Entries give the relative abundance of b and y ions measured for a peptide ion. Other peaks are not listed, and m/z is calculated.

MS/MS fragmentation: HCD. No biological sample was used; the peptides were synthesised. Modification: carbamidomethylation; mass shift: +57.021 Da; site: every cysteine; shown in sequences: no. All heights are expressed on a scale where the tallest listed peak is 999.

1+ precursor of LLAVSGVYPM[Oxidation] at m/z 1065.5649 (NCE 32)
(166.053,70) = y1;
(227.175,90) = b2;
(263.106,999) = y2;
(298.213,180) = b3;
(397.281,50) = b4;
(426.169,390) = y3;
(484.313,10) = b5;
(541.334,220) = b6;
(640.403,70) = b7;
(803.466,10) = b8

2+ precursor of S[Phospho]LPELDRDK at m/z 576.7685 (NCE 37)
(147.113,50) = y1;
(262.140,20) = y2;
(388.201,20) = y6++;
(418.241,160) = y3;
(436.727,999) = y7++;
(493.269,20) = y8++;
(533.268,130) = y4;
(646.352,539) = y5;
(775.394,629) = y6;
(872.447,789) = y7

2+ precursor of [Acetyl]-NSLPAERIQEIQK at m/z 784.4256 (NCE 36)
(147.113,170) = y1;
(244.093,999) = b2;
(275.171,110) = y2;
(357.177,60) = b3;
(388.255,50) = y3;
(517.298,40) = y4;
(522.296,30) = y8++;
(606.341,170) = y10++;
(645.357,20) = y5;
(662.883,20) = y11++;
(706.399,20) = y12++;
(758.441,10) = y6;
(810.410,70) = b7;
(914.542,50) = y7;
(923.495,20) = b8;
(1043.584,30) = y8;
(1051.553,60) = b9;
(1114.621,70) = y9;
(1180.596,390) = b10;
(1211.674,949) = y10;
(1293.680,80) = b11;
(1324.758,20) = y11;
(1411.790,20) = y12;
(1421.738,40) = b12

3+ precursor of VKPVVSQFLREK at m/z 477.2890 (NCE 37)
(147.113,100) = y1;
(228.171,100) = b2;
(276.155,30) = y2;
(325.223,10) = b3;
(346.708,20) = y5++;
(424.292,20) = b4;
(432.257,110) = y3;
(454.253,110) = y7++;
(503.788,120) = y8++;
(545.341,190) = y4;
(553.322,70) = y9++;
(601.848,180) = y10++;
(692.409,310) = y5;
(820.468,200) = y6;
(907.500,889) = y7;
(1006.568,999) = y8;
(1105.636,210) = y9

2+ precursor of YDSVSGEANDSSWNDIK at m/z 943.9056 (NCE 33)
(147.113,220) = y1;
(260.197,296) = y2;
(279.098,999) = b2;
(366.130,955) = b3;
(375.224,143) = y3;
(465.198,33) = b4;
(489.267,362) = y4;
(552.230,55) = b5;
(675.346,274) = y5;
(711.810,11) = y13++;
(738.294,33) = b7;
(762.378,220) = y6;
(809.331,22) = b8;
(849.410,395) = y7;
(923.374,11) = b9;
(964.437,230) = y8;
(1078.480,362) = y9;
(1149.517,494) = y10;
(1278.560,121) = y11;
(1335.581,395) = y12;
(1422.613,680) = y13;
(1521.682,44) = y14;
(1608.714,33) = y15;
(1723.741,11) = y16

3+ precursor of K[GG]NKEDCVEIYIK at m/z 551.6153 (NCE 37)
(147.113,999) = y1;
(260.197,679) = y2;
(357.188,60) = b2;
(365.180,60) = b5++;
(423.260,669) = y3;
(445.195,80) = b6++;
(536.344,480) = y4;
(559.251,140) = b8++;
(614.326,100) = b4;
(648.829,80) = y10++;
(665.387,979) = y5;
(729.353,170) = b5;
(764.455,260) = y6;
(889.383,170) = b6;
(924.486,100) = y7;
(988.452,70) = b7;
(1039.513,70) = y8;
(1117.494,130) = b8;
(1168.555,80) = y9